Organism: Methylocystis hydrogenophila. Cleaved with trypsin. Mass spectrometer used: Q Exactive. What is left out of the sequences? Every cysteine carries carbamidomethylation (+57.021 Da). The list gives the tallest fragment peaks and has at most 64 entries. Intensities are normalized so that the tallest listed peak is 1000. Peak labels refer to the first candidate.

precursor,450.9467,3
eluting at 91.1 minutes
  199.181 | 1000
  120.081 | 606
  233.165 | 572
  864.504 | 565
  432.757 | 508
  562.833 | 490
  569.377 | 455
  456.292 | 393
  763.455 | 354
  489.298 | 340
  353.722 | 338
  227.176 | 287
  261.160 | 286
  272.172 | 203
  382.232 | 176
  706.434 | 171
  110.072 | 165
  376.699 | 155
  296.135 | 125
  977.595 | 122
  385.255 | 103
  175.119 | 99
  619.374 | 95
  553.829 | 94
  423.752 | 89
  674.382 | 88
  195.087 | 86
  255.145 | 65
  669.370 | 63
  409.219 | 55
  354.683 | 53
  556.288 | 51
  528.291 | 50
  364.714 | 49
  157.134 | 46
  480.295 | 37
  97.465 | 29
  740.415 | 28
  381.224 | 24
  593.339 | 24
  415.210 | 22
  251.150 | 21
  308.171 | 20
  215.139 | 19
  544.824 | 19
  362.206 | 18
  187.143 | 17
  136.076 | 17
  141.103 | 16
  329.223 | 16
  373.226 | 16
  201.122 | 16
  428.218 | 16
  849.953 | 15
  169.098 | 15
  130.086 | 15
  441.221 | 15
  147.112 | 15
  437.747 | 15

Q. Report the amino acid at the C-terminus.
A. It is arginine (R).

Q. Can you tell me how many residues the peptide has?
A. 12 residues long.

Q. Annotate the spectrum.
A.
m/z 175.119: y1 +R
m/z 272.172: y2 +P
m/z 385.255: y3 +L
m/z 456.292: y4 +A
m/z 569.377: y5 +L
m/z 706.434: y6 +H
m/z 353.722: y6^2
m/z 763.455: y7 +G
m/z 382.232: y7^2
m/z 864.504: y8 +T
m/z 432.757: y8^2
m/z 977.595: y9 +L
m/z 489.298: y9^2
m/z 562.833: y10^2 +F
m/z 619.374: y11^2 +L
m/z 227.176: b2 +LL
m/z 255.145: y2-NH3
m/z 423.752: y8-H2O^2
m/z 480.295: y9-H2O^2
m/z 553.829: y10-H2O^2
m/z 199.181: a2
m/z 187.143: internal-LT-CO
m/z 195.087: internal-GH
m/z 215.139: internal-LT
m/z 233.165: internal-LF-CO
m/z 251.150: internal-HL
m/z 261.160: internal-LF
m/z 296.135: internal-TGH
m/z 308.171: internal-GHL
m/z 362.206: internal-FLT
m/z 409.219: internal-LTGH
m/z 110.072: immonium H
m/z 120.081: immonium F

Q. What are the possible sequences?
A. {"LLFLTGHLALPR": "99%"}

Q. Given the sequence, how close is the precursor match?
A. The calculated m/z equals 450.9467; accordingly, the error equals -0.1 ppm.